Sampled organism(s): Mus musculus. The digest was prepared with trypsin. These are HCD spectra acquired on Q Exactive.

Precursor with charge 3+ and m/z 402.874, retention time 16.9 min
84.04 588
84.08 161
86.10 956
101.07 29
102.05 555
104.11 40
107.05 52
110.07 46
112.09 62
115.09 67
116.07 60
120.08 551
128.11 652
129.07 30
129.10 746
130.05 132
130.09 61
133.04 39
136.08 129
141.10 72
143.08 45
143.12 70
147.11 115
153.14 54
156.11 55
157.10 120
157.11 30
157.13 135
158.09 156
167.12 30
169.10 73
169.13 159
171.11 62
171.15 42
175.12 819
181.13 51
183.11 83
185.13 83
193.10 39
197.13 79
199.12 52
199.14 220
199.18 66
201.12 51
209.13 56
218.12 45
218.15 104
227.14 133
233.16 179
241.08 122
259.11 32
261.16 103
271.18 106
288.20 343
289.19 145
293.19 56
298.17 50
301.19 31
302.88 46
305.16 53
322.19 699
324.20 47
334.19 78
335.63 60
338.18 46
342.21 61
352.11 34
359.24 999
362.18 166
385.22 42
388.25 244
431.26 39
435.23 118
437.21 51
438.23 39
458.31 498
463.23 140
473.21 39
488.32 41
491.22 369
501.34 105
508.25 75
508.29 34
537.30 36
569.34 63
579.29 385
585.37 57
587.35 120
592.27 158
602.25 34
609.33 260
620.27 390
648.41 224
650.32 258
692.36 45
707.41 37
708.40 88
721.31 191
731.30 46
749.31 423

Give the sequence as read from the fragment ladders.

The 3+ precursor at m/z 402.874 corresponds to a neutral mass of 1205.600 Da.

The y ions, taken from the C-terminus, build up from water plus a proton (19.018):
y1 175.12: +156.10 = R
y2 288.20: +113.08 = L/I
y3 359.24: +71.04 = A
y4 458.31: +99.07 = V
y5 587.35: +129.04 = E
MH+ exceeds the last y ion by 619.26, corresponding to a gap, left open

b ladder, starting at 1.007 for a proton, read from the N-terminus:
b 199.12: +198.11 = tentatively P + T, order unknown
b 362.18: +163.06 = Y
b 491.22: +129.04 = E
b 620.27: +129.05 = E
b 749.31: +129.04 = E

These steps get as far as [198.11 Da]YEEEVALR, leaving the gaps open. Each L may be isoleucine.

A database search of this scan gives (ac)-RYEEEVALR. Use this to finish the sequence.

Gap 198.11 -> (ac)-R (198.112)
The whole peptide comes to 1205.604 Da, against 1205.600 measured.

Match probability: 85%
Labelled peaks: imm E-H2O (84.04) | imm L/I (86.10) | imm E (102.05) | imm R-NH3 (112.09) | imm Y (136.08) | y1-H2O (157.11) | y1-NH3 (158.09) | y1 (175.12) | b1 (199.12) | y2-NH3 (271.18) | y2 (288.20) | a2 (334.19) | y3-NH3 (342.21) | y3 (359.24) | b2 (362.18) | y4 (458.31) | a3 (463.23) | b3-H2O (473.21) | b3 (491.22) | y5-H2O (569.34) | y5 (587.35) | a4 (592.27) | b4-H2O (602.25) | b4 (620.27) | a5 (721.31) | b5-H2O (731.30) | b5 (749.31)